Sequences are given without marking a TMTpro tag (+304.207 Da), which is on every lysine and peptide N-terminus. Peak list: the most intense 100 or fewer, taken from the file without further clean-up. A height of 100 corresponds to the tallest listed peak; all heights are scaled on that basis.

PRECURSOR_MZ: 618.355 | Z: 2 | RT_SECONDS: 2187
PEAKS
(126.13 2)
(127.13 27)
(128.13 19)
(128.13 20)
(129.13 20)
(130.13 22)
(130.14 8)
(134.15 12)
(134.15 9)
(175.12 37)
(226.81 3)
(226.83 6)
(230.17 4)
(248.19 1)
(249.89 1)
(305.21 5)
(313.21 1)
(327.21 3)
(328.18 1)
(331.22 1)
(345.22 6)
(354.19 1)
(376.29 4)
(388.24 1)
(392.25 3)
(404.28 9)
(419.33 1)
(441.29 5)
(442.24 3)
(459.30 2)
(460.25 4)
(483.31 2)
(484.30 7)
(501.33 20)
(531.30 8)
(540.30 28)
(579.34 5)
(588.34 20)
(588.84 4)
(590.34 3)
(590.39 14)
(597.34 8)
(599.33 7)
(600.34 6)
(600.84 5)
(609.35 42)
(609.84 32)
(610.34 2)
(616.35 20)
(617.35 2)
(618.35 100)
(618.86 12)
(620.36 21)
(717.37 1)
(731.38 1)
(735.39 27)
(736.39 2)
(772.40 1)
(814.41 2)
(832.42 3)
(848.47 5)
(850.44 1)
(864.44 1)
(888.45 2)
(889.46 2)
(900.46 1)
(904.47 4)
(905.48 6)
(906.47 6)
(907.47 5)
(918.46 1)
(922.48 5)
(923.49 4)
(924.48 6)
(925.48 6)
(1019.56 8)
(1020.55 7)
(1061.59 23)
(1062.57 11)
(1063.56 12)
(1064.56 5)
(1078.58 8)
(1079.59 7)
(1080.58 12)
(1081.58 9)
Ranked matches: {"VTDDIGRR": "confident, 99%"}
Mods: only the fixed ones | Matched intensity: 68% | Bonds covered: 7 of 7 | Precursor neutral mass: 1234.695 Da
Interpreted peaks: 175.12 y1+, 331.22 y2+, 388.24 y3+, 501.33 y4+, 616.35 y5+, 731.38 y6+, 832.42 y7+, 404.28 b1+, 620.36 b3+, 735.39 b4+, 848.47 b5+, 905.48 b6+, 1061.59 b7+, 531.30 b7++, 313.21 y2-H2O+, 483.31 y4-H2O+, 484.30 y4-NH3+, 599.33 y5-NH3+, 814.41 y7-H2O+, 717.37 b4-H2O+, 376.29 a1+, 609.35 prec-H2O++, 609.84 prec-NH3++, 618.35 prec++, 327.21 internal-IGR, 442.24 internal-DIGR, 305.21 cleaved tag, 126.13 reporter, 127.13 reporter, 128.13 reporter, 128.13 reporter, 129.13 reporter, 130.13 reporter, 130.14 reporter, 134.15 reporter, 134.15 reporter, 610.34 prec-NH3++ isotope, 618.86 prec++ isotope, 736.39 b4+ isotope

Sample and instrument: Digestion protease: trypsin. Source instrument: Orbitrap Fusion Lumos.